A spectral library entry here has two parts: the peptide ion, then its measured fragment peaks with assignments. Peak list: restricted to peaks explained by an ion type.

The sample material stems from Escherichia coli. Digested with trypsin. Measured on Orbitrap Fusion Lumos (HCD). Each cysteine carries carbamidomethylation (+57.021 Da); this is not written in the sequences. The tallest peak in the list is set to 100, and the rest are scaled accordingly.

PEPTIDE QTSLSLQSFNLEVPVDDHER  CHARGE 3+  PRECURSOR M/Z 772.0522
'867.398' '100' "y7"
'766.048' '68' "prec-H2O(3+)"
'434.203' '37' "y7(2+)"
'942.961' '27' "y16(2+)"
'966.467' '19' "y8"
'842.903' '18' "y14(2+)"
'1095.511' '17' "y9"
'778.874' '16' "y13(2+)"
'1043.020' '16' "y18(2+)"
'899.445' '10' "y15(2+)"
'230.114' '8' "b2"
'483.738' '7' "y8(2+)"
'1330.668' '7' "b12-H2O"
'1208.594' '7' "y10"
'500.237' '7' "b5-NH3"
'1322.638' '6' "y11"
'441.222' '6' "y3"
'671.277' '6' "y5"
'413.205' '6' "b4-NH3"
'999.503' '6' "y17(2+)"
'1348.678' '5' "b12"
'740.397' '5' "b7-H2O"
'612.337' '5' "b6-H2O"
Match probability: 0.99